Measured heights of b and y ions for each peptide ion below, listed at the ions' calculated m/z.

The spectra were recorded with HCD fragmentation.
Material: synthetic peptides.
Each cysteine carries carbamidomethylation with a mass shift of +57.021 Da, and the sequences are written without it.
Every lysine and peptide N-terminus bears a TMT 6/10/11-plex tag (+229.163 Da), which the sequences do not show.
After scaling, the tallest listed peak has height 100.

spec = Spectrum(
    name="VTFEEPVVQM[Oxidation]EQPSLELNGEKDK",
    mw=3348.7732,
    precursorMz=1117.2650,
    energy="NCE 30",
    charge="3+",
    mz=np.array([329.239, 376.276, 706.397, 835.440, 844.485, 908.514, 1031.561, 1046.553, 1130.630, 1148.668, 1258.177, 1258.688, 1390.794, 1487.760, 1687.963]),
    rel_int=np.array([17, 67, 33, 83, 100, 17, 50, 17, 67, 33, 33, 67, 17, 17, 50]),
    ion=["b1", "y1", "b4", "b5", "y11(2+)", "y12(2+)", "b7", "y14(2+)", "b8", "y6", "y18(2+)", "b9", "y8", "b22(2+)", "y11"]
)

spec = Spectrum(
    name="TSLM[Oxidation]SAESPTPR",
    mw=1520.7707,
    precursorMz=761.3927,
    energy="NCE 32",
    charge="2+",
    mz=np.array([331.218, 418.250, 531.334, 557.304, 844.416, 965.481]),
    rel_int=np.array([40, 20, 20, 100, 20, 40]),
    ion=["b1", "b2", "b3", "y5", "y8", "b7"]
)

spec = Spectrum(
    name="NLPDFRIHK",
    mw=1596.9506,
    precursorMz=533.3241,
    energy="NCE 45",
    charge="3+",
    mz=np.array([257.171, 313.713, 344.213, 376.276, 391.764, 457.297, 465.298, 486.777, 513.335, 571.338, 611.848, 626.419, 669.377, 816.445, 929.588, 1044.615, 1141.668]),
    rel_int=np.array([29, 4, 100, 71, 3, 56, 46, 5, 49, 3, 1, 17, 49, 5, 1, 1, 2]),
    ion=["y2(2+)", "y3(2+)", "b1", "y1", "y4(2+)", "b2", "y5(2+)", "b6(2+)", "y2", "y7(2+)", "b8(2+)", "y3", "b4", "b5", "y5", "y6", "y7"]
)

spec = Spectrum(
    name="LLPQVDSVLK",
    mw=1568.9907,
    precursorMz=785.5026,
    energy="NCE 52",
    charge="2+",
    mz=np.array([343.254, 376.276, 456.338, 489.360, 588.428, 675.460, 681.450, 790.487, 895.545]),
    rel_int=np.array([100, 21, 21, 10, 2, 4, 2, 1, 1]),
    ion=["b1", "y1", "b2", "y2", "y3", "y4", "b4", "y5", "b6"]
)

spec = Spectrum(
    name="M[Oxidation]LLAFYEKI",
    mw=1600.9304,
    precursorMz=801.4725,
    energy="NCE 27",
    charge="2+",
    mz=np.array([377.206, 489.360, 490.290, 603.374, 618.402, 674.411, 735.925, 781.466, 821.479, 928.534, 999.571, 1112.655, 1225.739]),
    rel_int=np.array([53, 67, 47, 80, 27, 46, 100, 60, 34, 56, 85, 45, 44]),
    ion=["b1", "y2", "b2", "b3", "y3", "b4", "b8(2+)", "y4", "b5", "y5", "y6", "y7", "y8"]
)

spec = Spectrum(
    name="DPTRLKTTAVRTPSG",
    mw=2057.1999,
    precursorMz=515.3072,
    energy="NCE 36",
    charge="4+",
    mz=np.array([260.124, 344.193, 345.197, 350.203, 361.172, 457.950, 481.629, 514.652, 543.298, 572.011, 616.341, 623.869, 680.411, 687.378, 788.426, 889.474]),
    rel_int=np.array([5, 2, 61, 2, 1, 2, 3, 7, 1, 100, 2, 3, 5, 4, 2, 2]),
    ion=["y3", "y7(2+)", "b1", "b4(2+)", "y4", "b8(3+)", "b9(3+)", "b10(3+)", "b3", "y14(3+)", "y6", "y10(2+)", "y11(2+)", "y7", "y8", "y9"]
)

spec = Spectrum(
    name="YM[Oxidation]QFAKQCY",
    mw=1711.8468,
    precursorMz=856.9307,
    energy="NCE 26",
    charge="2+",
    mz=np.array([182.081, 342.112, 393.234, 470.170, 540.269, 622.349, 660.818, 668.328, 686.378, 766.394, 815.396, 827.428, 886.433, 898.465, 1045.534, 1173.592, 1243.691, 1320.628]),
    rel_int=np.array([2, 10, 76, 8, 30, 50, 4, 23, 71, 100, 25, 53, 20, 49, 35, 26, 7, 21]),
    ion=["y1", "y2", "b1", "y3", "b2", "b6(2+)", "y8(2+)", "b3", "b7(2+)", "b8(2+)", "b4", "y4", "b5", "y5", "y6", "y7", "b6", "y8"]
)

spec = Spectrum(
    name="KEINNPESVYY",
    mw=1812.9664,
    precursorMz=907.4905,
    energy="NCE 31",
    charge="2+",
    mz=np.array([182.081, 345.145, 529.324, 577.850, 587.428, 642.372, 685.888, 716.471, 735.422, 757.340, 816.953, 829.555, 943.598, 1057.641, 1283.736, 1370.768, 1469.836]),
    rel_int=np.array([1, 9, 40, 9, 4, 69, 100, 6, 24, 2, 10, 5, 11, 29, 6, 7, 3]),
    ion=["y1", "y2", "b5(2+)", "b6(2+)", "b1", "b7(2+)", "b8(2+)", "b2", "b9(2+)", "y6", "b10(2+)", "b3", "b4", "b5", "b7", "b8", "b9"]
)

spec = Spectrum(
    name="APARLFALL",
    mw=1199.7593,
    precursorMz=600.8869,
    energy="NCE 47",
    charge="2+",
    mz=np.array([132.102, 245.186, 301.207, 313.203, 369.745, 398.260, 443.279, 469.297, 478.798, 535.340, 625.398, 732.477, 803.514, 885.551, 900.567, 956.588]),
    rel_int=np.array([9, 12, 100, 42, 6, 5, 12, 25, 5, 2, 2, 2, 2, 4, 14, 1]),
    ion=["y1", "y2", "b1", "b4(2+)", "b5(2+)", "b2", "b6(2+)", "b3", "b7(2+)", "b8(2+)", "b4", "y6", "y7", "b6", "y8", "b7"]
)